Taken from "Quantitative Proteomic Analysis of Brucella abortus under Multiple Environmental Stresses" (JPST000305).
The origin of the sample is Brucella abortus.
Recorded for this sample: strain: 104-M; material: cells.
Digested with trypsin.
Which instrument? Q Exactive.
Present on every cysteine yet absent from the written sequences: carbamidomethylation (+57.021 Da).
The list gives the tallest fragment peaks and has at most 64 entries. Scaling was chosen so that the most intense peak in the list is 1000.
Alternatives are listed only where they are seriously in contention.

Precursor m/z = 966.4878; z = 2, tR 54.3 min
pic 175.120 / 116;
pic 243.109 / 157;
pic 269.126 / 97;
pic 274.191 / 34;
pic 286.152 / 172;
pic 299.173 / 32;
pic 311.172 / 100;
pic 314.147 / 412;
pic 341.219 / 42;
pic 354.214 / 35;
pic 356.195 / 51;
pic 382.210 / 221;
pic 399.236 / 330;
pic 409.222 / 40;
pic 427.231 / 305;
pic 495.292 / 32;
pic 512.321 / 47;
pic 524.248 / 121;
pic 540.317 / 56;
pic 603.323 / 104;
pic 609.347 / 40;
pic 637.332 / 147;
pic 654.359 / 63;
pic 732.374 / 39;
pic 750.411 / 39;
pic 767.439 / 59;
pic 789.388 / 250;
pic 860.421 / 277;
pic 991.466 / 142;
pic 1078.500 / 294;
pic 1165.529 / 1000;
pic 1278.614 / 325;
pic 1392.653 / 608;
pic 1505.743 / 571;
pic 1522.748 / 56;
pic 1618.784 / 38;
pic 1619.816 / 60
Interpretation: AGGGAILNISSMAGENTNVR, 99%
Modified residues: none
Chemical formula: C78H134N26O29S
Calculated monoisotopic mass: 1930.9531 Da
Matched intensity: 86%
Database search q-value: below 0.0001
Protein match: 7-alpha-hydroxysteroid dehydrogenase (BruAb1_1604, Q57BQ7)
Residues: 136-155
Taxon: Brucella abortus
Measured neutral mass: 1930.961 Da
Order taken from the database: A1-G4, G14-E15, N16-N18
Labelled peaks:
| m/z | ion |
|---|---|
| 175.120 | y(1) |
| 243.109 | b(4) |
| 274.191 | y(2) |
| 286.152 | a(5) |
| 299.173 | int(GGAI) |
| 314.147 | b(5) |
| 341.219 | int(ILN) |
| 399.236 | a(6) |
| 409.222 | b(6)-H2O |
| 427.231 | b(6) |
| 512.321 | a(7) |
| 540.317 | b(7) |
| 603.323 | y(5) |
| 637.332 | b(8)-NH3 |
| 654.359 | b(8) |
| 750.411 | b(9)-NH3 |
| 767.439 | b(9) |
| 789.388 | y(7) |
| 860.421 | y(8) |
| 991.466 | y(9) |
| 1078.500 | y(10) |
| 1165.529 | y(11) |
| 1278.614 | y(12) |
| 1392.653 | y(13) |
| 1505.743 | y(14) |